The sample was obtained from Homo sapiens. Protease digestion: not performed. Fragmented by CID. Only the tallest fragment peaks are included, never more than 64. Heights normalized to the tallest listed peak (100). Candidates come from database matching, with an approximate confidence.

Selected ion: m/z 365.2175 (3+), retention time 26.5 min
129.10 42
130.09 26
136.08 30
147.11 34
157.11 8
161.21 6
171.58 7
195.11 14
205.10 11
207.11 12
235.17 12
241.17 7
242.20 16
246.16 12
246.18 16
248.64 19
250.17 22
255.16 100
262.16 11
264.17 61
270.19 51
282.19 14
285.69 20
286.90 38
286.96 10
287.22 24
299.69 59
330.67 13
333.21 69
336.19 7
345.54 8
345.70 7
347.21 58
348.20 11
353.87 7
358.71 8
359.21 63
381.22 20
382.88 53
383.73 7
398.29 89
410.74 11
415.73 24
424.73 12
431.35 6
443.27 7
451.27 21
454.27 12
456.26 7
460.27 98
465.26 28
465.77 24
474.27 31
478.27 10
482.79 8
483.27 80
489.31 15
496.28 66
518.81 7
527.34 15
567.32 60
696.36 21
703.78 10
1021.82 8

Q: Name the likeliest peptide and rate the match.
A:
- RLKEAYSVK (0.99)

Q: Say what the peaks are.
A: y1 at 147.11; y2 at 246.18; y3 at 333.21; y4 at 496.28; y4++ at 248.64; y5 at 567.32; y6 at 696.36; b2 at 270.19; b3 at 398.29; b4 at 527.34; b4++ at 264.17; b5++ at 299.69; b6++ at 381.22; b7++ at 424.73; b8++ at 474.27; y1-H2O at 129.10; y1-NH3 at 130.09; y4-H2O at 478.27; y8-H2O++ at 460.27; b4-H2O++ at 255.16; b7-H2O++ at 415.73; b8-H2O++ at 465.26; a2 at 242.20; prec-H2O+++ at 359.21; imm. Y at 136.08